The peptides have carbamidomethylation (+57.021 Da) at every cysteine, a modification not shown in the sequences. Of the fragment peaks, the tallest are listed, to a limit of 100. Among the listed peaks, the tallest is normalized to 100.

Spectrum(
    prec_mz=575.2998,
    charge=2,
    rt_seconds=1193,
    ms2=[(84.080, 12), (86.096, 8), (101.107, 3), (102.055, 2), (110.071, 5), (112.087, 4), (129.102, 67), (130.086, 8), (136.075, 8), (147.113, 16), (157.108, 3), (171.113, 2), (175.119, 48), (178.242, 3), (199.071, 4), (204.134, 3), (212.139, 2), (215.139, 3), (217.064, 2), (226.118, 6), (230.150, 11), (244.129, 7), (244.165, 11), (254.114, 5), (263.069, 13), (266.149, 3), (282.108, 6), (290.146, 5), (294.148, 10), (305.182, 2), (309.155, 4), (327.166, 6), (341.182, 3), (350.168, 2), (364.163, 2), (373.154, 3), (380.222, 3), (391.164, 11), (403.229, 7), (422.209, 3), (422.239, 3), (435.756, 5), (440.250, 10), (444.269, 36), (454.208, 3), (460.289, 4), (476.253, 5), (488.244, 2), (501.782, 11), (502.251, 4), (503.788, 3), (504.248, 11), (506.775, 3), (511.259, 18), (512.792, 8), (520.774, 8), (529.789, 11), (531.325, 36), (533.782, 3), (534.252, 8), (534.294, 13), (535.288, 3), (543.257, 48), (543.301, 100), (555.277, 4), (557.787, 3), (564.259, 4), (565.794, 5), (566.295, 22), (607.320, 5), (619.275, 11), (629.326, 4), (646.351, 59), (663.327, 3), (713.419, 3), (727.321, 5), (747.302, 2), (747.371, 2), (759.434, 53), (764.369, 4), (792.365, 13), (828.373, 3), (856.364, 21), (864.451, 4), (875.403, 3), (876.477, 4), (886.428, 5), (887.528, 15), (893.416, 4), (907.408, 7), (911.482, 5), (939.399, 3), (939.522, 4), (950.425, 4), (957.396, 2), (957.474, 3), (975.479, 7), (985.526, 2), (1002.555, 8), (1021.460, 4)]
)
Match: M(+15.99)DKIDKLDR [almost certain, 99%]
Elemental formula: C47H84N14O17S
Calculated mass: 1148.5860 Da
Precursor mass error: -0.8 ppm
Share of listed intensity explained: 55%
Backbone bonds with an ion: 8 of 8
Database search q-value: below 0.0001
Measured neutral mass: 1148.585 Da
Identified fragments: 84.080 is imm. K-NH3, 86.096 is imm. L/I, 101.107 is imm. K, 112.087 is imm. R-NH3, 157.108 is y1-H2O, 175.119 is y1, 199.071 is b2-CH4SO, 263.069 is b2, 290.146 is y2, 327.166 is b3-CH4SO, 373.154 is b3-H2O, 380.222 is y6++, 391.164 is b3, 403.229 is y3, 435.756 is y7-NH3++, 440.250 is b4-CH4SO, 444.269 is y7++, 476.253 is a4, 488.244 is b8++, 501.782 is y8++, 504.248 is b4, 531.325 is y4, 543.301 is precursor-CH4SO++, 555.277 is b5-CH4SO, 566.295 is precursor-H2O++, 619.275 is b5, 629.326 is y5-NH3, 646.351 is y5, 747.371 is b6, 759.434 is y6, 887.528 is y7, 911.482 is b8-CH4SO, 957.474 is b8-H2O, 975.479 is b8, 985.526 is y8-NH3, 1002.555 is y8

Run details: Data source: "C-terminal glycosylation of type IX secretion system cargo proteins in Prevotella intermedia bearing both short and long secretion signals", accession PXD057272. Sample species: Prevotella intermedia ATCC 25611 = DSM 20706. Sample details: strain: ATCC 25611; medium: brain-heart infusion and tryptic soy broth with hemin, vitamin K and cysteine; time: 24 h growth. Digested with trypsin. Run on Orbitrap Fusion Lumos.